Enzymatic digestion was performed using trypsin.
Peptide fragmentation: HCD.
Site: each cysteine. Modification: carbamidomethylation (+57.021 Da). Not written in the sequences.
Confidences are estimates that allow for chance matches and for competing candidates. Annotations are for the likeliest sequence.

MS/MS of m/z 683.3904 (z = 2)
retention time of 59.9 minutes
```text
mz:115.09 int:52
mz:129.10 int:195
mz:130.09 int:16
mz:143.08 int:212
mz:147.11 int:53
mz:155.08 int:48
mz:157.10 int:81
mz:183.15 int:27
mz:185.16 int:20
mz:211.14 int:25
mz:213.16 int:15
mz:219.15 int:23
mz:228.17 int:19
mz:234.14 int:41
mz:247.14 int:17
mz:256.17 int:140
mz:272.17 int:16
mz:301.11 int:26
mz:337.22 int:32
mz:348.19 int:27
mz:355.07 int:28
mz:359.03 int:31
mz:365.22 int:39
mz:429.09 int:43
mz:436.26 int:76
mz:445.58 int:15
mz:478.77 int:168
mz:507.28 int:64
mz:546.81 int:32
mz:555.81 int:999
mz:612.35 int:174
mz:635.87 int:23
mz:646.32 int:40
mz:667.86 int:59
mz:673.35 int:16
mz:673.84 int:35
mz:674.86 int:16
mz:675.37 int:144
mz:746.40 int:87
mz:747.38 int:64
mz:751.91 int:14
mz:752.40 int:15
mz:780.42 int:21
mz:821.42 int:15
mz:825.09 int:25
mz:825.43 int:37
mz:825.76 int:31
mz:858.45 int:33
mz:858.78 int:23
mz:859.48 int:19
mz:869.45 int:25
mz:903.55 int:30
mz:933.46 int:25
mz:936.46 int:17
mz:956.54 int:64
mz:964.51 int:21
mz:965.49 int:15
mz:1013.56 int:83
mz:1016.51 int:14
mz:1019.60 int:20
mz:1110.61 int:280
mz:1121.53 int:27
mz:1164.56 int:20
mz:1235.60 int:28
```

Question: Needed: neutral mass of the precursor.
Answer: Evaluating 2 × (m/z − 1.00728) gives 1364.766 Da.

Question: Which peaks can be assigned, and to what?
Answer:
115.09: a1
129.10: y1-18
130.09: y1-17
143.08: b1
147.11: y1
155.08: internal PG
183.15: internal LP-28
211.14: internal LP
228.17: a2
256.17: b2
365.22: internal LPGP
436.26: internal PGPIA
478.77: y9^2
546.81: y11-18^2
555.81: y11^2
612.35: y12^2
675.37: y6
746.40: y7
956.54: y9
1013.56: y10
1110.61: y11

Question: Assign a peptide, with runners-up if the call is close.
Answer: [+43.0058]-VLPGPIAPESSKK
Match confidence: almost certain
Alternative assignments: -

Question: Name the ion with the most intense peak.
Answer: The peak at m/z 555.81 is y11^2: the last 11 residues (PGPIAPESSKK), charge 2+.

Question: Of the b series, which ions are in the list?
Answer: b1 and b2.